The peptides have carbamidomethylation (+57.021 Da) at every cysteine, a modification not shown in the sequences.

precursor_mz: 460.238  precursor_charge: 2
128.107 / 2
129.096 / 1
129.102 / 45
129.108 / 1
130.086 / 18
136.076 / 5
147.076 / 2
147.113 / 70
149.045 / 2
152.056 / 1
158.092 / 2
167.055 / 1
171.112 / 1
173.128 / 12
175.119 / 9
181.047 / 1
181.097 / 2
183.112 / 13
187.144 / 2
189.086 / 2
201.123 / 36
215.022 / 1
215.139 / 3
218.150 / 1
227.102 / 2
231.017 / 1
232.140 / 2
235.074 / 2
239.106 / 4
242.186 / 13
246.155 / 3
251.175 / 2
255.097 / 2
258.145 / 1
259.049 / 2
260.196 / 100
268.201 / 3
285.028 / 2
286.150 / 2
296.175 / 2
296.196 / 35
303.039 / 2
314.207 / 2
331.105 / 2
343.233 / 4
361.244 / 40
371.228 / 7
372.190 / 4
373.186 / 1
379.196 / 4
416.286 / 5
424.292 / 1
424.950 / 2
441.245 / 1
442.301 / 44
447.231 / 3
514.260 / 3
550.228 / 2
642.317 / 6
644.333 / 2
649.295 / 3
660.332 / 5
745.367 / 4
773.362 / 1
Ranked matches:
  ERVEQMK - 0.90
Elemental formula: C37H66N12O13S
Intensity explained: 26%
From protein: Inner centromere protein (INCENP, Q9NQS7)
Protein positions: 586-592
Precursor neutral mass: 918.461 Da
What each peak is:
128.107 / 2 <?>
129.096 / 1 <?>
129.102 / 45 <y(1)-H2O>
129.108 / 1 <?>
130.086 / 18 <y(1)-NH3>
136.076 / 5 <?>
147.076 / 2 <?>
147.113 / 70 <y(1)>
149.045 / 2 <?>
152.056 / 1 <?>
158.092 / 2 <?>
167.055 / 1 <?>
171.112 / 1 <?>
173.128 / 12 <?>
175.119 / 9 <?>
181.047 / 1 <?>
181.097 / 2 <?>
183.112 / 13 <?>
187.144 / 2 <?>
189.086 / 2 <?>
201.123 / 36 <?>
215.022 / 1 <?>
215.139 / 3 <?>
218.150 / 1 <?>
227.102 / 2 <?>
231.017 / 1 <?>
232.140 / 2 <?>
235.074 / 2 <?>
239.106 / 4 <?>
242.186 / 13 <?>
246.155 / 3 <?>
251.175 / 2 <?>
255.097 / 2 <?>
258.145 / 1 <?>
259.049 / 2 <?>
260.196 / 100 <?>
268.201 / 3 <?>
285.028 / 2 <?>
286.150 / 2 <b(2)>
296.175 / 2 <?>
296.196 / 35 <?>
303.039 / 2 <?>
314.207 / 2 <?>
331.105 / 2 <?>
343.233 / 4 <?>
361.244 / 40 <?>
371.228 / 7 <?>
372.190 / 4 <?>
373.186 / 1 <?>
379.196 / 4 <?>
416.286 / 5 <?>
424.292 / 1 <?>
424.950 / 2 <?>
441.245 / 1 <?>
442.301 / 44 <?>
447.231 / 3 <?>
514.260 / 3 <b(4)>
550.228 / 2 <?>
642.317 / 6 <b(5)>
644.333 / 2 <?>
649.295 / 3 <?>
660.332 / 5 <?>
745.367 / 4 <a(6)>
773.362 / 1 <b(6)>

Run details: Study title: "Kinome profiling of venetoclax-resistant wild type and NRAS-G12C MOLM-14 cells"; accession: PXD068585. Sample: Homo sapiens. Sample conditions: strain: MOLM-14; material: cells; genotype: NRAS G12C; extract: multiplexed kinase inhibitor bead enrichment. Peptides were produced with trypsin as the protease. The instrument in this experiment was Q Exactive HF; ions were fragmented by HCD.